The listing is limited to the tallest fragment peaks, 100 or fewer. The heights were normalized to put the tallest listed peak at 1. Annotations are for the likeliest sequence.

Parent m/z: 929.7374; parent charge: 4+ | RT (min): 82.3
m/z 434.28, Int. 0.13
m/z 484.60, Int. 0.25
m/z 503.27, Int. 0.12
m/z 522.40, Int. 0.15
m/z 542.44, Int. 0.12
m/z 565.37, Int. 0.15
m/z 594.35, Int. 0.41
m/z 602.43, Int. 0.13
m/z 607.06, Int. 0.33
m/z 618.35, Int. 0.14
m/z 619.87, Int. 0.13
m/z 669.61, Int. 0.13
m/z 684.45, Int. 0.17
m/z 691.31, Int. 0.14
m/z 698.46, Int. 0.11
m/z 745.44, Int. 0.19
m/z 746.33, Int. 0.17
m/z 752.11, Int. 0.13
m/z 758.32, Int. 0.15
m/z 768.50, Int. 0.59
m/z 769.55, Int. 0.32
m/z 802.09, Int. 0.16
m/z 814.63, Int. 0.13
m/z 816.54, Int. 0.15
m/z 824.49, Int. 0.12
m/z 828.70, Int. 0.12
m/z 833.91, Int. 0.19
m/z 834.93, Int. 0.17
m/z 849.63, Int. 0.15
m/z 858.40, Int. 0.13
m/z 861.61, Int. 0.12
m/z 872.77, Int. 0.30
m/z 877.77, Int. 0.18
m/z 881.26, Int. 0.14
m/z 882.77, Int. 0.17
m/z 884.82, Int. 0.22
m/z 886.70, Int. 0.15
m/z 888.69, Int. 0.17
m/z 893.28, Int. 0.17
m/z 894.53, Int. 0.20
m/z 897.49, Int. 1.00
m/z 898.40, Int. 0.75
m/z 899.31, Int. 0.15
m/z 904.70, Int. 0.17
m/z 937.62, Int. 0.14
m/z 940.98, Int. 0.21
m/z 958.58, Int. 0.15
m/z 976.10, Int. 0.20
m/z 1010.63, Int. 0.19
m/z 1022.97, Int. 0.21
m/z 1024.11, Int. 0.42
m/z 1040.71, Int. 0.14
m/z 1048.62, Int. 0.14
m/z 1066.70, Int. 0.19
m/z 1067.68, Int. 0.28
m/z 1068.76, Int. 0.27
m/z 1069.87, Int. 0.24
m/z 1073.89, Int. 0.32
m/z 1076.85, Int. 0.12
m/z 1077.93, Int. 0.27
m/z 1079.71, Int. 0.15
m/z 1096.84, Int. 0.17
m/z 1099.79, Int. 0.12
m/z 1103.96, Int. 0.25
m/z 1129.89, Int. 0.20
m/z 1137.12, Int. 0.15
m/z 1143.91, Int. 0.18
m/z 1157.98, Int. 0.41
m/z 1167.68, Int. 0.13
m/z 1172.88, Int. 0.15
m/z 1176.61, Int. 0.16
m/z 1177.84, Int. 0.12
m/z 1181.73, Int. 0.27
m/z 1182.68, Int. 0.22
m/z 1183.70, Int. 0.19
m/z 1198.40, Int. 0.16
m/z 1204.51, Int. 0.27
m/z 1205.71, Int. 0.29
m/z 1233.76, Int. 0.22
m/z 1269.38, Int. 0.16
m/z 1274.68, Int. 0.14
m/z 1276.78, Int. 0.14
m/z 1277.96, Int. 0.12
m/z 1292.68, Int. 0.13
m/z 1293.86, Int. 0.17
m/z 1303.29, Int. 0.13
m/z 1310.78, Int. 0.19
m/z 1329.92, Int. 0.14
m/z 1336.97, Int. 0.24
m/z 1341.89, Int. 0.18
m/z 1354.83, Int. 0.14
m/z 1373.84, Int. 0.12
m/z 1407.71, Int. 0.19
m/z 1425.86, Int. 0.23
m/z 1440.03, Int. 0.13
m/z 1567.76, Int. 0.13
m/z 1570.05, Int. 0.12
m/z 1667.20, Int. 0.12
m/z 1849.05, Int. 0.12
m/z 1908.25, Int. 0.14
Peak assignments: 897.49 y(8) | 768.50 y(7) | 1024.11 b(17)++ | 594.35 y(6) | 1157.98 b(30)+++ | 769.55 y(7) 13C | 1073.89 b(18)++ | 1067.68 y(10) | 1204.51 b(20)++ | 1181.73 y(11) | 1182.68 y(11) 13C | 1010.63 y(9) | 958.58 b(8)-NH3 | 1292.68 y(12)-NH3 | 1076.85 b(9)
Best hit: LNKPFIFDTKPLIVQYEVNFQNGIEC(pam)GGAYVK 0.40

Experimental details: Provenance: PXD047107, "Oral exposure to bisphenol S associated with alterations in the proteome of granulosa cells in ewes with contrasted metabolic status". The specimen is from Ovis aries. Proteins were proteolysed with trypsin. MS instrument: LTQ Orbitrap Velos. Expect fragment mass errors of up to 0.5 m/z.